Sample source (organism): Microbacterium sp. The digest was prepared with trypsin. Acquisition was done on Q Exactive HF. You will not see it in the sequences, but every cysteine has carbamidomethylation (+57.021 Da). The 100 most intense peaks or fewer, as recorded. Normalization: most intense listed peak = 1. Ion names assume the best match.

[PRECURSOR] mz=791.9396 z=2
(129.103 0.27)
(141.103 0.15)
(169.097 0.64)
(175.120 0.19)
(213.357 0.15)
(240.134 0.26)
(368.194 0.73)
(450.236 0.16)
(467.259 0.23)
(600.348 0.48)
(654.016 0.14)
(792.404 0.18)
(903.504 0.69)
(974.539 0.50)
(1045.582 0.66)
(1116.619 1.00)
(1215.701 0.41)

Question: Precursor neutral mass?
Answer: A neutral mass of 1581.865 Da follows from (m/z − 1.00728) × 2.

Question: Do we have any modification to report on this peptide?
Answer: No, nothing to report.

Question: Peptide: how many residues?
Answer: The peptide is 16 residues long.

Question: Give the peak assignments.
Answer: 1116.619: y11; 368.194: b4; 903.504: y8; 1045.582: y10; 169.097: b2; 974.539: y9; 600.348: y5; 1215.701: y12; 240.134: b3; 467.259: b5; 175.120: y1; 450.236: b5-NH3; 141.103: a2

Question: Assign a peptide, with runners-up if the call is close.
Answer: PAAQVAAAGFVPVQTR
Probability correct: 99%
Close rivals: -

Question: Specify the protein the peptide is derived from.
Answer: Fe-S cluster assembly protein SufD (sufD, A0AAJ6AR92, Microbacterium maritypicum), residues 24 to 39.

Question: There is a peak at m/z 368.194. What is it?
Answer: The identity of the m/z 368.194 peak is b4: the first 4 residues (PAAQ), charge 1+.